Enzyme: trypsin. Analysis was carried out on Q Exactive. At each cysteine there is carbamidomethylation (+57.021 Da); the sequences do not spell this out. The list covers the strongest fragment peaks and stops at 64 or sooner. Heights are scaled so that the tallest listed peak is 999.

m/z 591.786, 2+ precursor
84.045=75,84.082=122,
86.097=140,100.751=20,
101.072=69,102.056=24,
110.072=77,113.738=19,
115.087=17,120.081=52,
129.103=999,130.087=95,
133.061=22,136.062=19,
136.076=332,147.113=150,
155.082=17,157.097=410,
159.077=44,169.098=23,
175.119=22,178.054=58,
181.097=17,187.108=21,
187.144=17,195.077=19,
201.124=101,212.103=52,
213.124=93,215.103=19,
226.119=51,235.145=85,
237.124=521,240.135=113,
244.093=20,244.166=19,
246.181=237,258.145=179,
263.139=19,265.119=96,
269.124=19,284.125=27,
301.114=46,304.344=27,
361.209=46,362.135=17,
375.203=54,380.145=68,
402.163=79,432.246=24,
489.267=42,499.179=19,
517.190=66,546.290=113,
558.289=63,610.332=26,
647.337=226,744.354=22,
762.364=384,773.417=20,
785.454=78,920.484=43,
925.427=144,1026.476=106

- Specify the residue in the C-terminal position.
  Lysine, K.

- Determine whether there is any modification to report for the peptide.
  The answer is no.

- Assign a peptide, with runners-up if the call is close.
  GVTYDTGGADVK
Confidence: 99%

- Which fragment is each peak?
  84.082 -> immonium K-NH3, 129.103 -> a(2)+, 130.087 -> y(1)-NH3+, 136.076 -> immonium Y, 147.113 -> y(1)+, 157.097 -> b(2)+, 159.077 -> int(TG), 187.108 -> int(DV-CO), 201.124 -> int(VT), 215.103 -> int(DV), 237.124 -> int(TY-CO), 240.135 -> b(3)-H2O+, 244.093 -> int(GAD), 246.181 -> y(2)+, 258.145 -> b(3)+, 265.119 -> int(TY), 301.114 -> int(GGAD), 361.209 -> y(3)+, 362.135 -> int(TYD-H2O), 380.145 -> int(TYD), 432.246 -> y(4)+, 489.267 -> y(5)+, 546.290 -> y(6)+, 647.337 -> y(7)+, 744.354 -> y(8)-H2O+, 762.364 -> y(8)+, 925.427 -> y(9)+, 1026.476 -> y(10)+

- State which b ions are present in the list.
  b2 and b3.

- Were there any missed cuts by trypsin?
  None were missed.

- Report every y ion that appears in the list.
  y1, y2, y3, y4, y5, y6, y7, y8, y9 and y10.